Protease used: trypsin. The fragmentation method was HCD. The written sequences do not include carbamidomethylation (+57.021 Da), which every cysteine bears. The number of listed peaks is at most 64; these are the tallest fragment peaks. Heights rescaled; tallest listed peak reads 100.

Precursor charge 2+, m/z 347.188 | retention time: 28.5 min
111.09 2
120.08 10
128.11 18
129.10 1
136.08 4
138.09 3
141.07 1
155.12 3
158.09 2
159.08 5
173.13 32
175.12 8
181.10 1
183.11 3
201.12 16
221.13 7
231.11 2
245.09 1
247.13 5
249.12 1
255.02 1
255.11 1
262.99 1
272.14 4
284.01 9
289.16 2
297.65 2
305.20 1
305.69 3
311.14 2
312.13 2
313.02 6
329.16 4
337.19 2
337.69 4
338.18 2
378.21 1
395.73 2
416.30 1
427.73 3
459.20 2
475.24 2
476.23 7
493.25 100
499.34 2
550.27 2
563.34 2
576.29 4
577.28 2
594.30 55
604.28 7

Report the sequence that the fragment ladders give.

The precursor ion at m/z 347.188 carries charge 2+, so its neutral mass is 692.361 Da.

Here is the y series, read from the C-terminus and starting from water plus a proton (19.018):
y1 175.12: +156.10 = R
y2 289.16: +114.04 = N
y4 493.25: +204.09 = a gap that could be F + G
y5 594.30: +101.05 = T
Last y -> MH+ (whole peptide): 99.07 = V

Combined: VT<204.09>NR. These steps give only the mass of each gap.

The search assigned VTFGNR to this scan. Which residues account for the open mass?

204.09: FG, 204.090 by calculation
Its calculated mass is 692.361 Da, and the precursor gives 692.361.

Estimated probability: 90%
Labelled peaks:
m/z 493.25: y(4)
m/z 594.30: y(5)
m/z 173.13: a(2)
m/z 201.12: b(2)
m/z 120.08: imm(F)
m/z 175.12: y(1)
m/z 221.13: int(TF-CO)
m/z 476.23: y(4)-NH3
m/z 247.13: y(4) 2+
m/z 576.29: y(5)-H2O
m/z 329.16: y(3)-NH3
m/z 272.14: y(2)-NH3
m/z 183.11: b(2)-H2O
m/z 577.28: y(5)-NH3
m/z 297.65: y(5) 2+
m/z 338.18: parent-H2O 2+
m/z 158.09: y(1)-NH3
m/z 475.24: y(4)-H2O
m/z 231.11: int(TF-H2O)
m/z 289.16: y(2)
m/z 249.12: int(TF)